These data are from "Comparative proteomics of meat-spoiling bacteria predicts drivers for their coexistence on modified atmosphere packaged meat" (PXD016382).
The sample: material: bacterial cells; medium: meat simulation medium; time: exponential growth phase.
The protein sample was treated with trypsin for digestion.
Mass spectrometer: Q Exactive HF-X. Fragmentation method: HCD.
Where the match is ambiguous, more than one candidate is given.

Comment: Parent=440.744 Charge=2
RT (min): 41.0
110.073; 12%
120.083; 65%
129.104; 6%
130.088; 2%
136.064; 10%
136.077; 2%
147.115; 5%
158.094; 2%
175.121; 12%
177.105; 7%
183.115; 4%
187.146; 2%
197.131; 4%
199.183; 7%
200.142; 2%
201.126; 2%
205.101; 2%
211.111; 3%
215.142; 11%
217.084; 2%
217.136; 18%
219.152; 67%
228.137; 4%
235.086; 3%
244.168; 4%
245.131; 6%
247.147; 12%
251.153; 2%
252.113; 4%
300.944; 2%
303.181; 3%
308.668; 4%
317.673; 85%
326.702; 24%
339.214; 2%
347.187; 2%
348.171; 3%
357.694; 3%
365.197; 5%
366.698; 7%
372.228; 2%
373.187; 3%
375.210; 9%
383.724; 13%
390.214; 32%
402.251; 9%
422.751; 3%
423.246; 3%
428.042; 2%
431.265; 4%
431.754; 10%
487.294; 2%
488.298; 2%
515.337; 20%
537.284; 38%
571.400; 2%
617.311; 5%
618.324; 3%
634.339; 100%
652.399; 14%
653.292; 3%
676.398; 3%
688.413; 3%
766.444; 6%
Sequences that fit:
  FVPFSQR: 98%
Modified residues: none; Molecular formula: C42H61N11O10; Share of listed intensity explained: 64%; Backbone bonds with an ion: 5 of 6; Observed mass: 879.473 Da; Stretches of unproven order: F1-V2
Ion assignments:
634.34 y5
317.67 y5^2
219.15 a2
120.08 imm F
537.28 y4
390.21 y3
217.14 internal-PF-CO
175.12 y1
247.15 b2
245.13 internal-PF
617.31 y5-NH3
308.67 y5-H2O^2
197.13 internal-VP
373.19 y3-NH3
303.18 y2
158.09 y1-NH3